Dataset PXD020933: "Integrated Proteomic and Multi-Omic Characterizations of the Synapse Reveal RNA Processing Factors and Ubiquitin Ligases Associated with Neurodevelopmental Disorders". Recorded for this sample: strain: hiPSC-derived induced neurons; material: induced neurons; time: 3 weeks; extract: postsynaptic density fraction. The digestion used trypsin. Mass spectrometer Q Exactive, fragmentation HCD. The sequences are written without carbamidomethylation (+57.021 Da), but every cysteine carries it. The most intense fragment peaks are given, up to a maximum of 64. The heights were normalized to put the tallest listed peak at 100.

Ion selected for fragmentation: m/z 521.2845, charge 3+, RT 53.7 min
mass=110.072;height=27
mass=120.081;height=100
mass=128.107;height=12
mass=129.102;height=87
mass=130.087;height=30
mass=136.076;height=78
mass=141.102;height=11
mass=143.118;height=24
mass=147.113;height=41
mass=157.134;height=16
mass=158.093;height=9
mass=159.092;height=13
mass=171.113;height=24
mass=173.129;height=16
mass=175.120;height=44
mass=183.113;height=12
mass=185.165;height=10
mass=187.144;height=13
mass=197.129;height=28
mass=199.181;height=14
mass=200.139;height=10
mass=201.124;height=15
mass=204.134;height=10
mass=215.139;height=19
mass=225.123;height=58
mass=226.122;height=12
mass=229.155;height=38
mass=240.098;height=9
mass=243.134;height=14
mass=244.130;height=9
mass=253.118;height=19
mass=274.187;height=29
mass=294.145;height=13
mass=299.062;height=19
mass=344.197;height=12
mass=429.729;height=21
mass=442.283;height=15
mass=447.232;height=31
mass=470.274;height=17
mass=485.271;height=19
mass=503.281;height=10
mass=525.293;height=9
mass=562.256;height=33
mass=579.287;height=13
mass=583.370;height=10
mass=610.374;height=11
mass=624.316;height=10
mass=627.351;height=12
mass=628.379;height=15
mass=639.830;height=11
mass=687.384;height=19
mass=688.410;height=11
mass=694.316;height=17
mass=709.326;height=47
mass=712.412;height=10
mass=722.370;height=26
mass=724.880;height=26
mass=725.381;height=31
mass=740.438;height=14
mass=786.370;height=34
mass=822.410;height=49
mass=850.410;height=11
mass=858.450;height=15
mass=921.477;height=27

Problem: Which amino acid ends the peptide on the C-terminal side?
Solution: Arginine (R)

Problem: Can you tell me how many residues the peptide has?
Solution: The peptide has 14 residues.

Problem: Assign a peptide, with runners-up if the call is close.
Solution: LGLNDKVLFDNTGR (99%)

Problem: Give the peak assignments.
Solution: imm(F) (120.081) | a2 (143.118) | y1-17 (158.093) | b2 (171.113) | y1 (175.120) | y4 (447.232) | y9^2+ (525.293) | y5 (562.256) | y11^2+ (639.830) | y6 (709.326) | y13^2+ (724.880) | y13^2+ isotope (725.381) | b7 (740.438) | y7 (822.410) | y8 (921.477)